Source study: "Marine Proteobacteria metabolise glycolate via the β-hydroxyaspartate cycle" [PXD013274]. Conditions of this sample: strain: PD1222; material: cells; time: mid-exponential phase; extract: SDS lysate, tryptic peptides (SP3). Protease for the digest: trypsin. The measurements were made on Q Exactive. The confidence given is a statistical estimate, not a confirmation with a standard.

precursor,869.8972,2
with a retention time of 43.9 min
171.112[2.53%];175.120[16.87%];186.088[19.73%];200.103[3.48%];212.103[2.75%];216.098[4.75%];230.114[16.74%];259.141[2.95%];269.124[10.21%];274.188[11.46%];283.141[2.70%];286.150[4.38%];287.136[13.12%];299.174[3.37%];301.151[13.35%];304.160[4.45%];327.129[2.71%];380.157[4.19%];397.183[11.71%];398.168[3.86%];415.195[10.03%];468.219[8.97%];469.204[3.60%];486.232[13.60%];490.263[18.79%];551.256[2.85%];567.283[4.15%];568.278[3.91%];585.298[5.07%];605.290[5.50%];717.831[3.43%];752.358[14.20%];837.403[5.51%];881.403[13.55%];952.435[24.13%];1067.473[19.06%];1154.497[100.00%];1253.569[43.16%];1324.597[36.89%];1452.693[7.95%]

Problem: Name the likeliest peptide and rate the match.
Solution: ANTQAVSDAEFDSEVR
Confidence in the match: 0.99
Competing matches: none found

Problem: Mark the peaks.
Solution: 171.112 [internal-AV]; 175.120 [y_1]; 186.088 [b_2]; 200.103 [internal-QA]; 212.103 [internal-TQ-H2O]; 216.098 [internal-NT]; 230.114 [internal-TQ]; 259.141 [a_3]; 269.124 [b_3-H2O]; 274.188 [y_2]; 283.141 [internal-TQA-H2O]; 287.136 [b_3]; 299.174 [internal-QAV]; 301.151 [internal-TQA]; 397.183 [b_4-H2O]; 398.168 [b_4-NH3]; 415.195 [b_4]; 468.219 [b_5-H2O]; 469.204 [b_5-NH3]; 486.232 [b_5]; 490.263 [y_4]; 568.278 [b_6-NH3]; 585.298 [b_6]; 605.290 [y_5]; 717.831 [y_13-H2O^2]; 752.358 [y_6]; 881.403 [y_7]; 952.435 [y_8]; 1067.473 [y_9]; 1154.497 [y_10]; 1253.569 [y_11]; 1324.597 [y_12]